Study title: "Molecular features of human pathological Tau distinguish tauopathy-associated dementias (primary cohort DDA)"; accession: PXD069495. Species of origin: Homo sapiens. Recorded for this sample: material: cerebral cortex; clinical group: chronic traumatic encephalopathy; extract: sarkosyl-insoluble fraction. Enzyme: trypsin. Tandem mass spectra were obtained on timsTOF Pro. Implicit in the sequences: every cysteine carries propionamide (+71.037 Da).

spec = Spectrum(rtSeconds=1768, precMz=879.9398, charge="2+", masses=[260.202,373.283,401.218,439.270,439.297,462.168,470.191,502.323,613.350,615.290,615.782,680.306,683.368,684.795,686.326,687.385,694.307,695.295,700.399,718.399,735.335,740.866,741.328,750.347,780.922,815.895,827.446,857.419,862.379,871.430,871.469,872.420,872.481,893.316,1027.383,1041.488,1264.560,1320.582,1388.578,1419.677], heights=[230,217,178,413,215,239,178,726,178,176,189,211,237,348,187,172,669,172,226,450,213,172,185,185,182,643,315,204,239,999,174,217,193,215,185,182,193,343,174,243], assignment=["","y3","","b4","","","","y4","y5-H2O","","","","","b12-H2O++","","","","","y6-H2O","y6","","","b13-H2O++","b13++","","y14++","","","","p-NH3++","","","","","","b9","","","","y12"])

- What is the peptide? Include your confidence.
  - KPNVGCQQDSEELLK [0.99]

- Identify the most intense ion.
  For m/z 871.430, the assignment is p-NH3++: the whole peptide after loss of ammonia.

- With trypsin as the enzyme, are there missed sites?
  The peptide contains none.

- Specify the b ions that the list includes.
  b4, b9 and b13.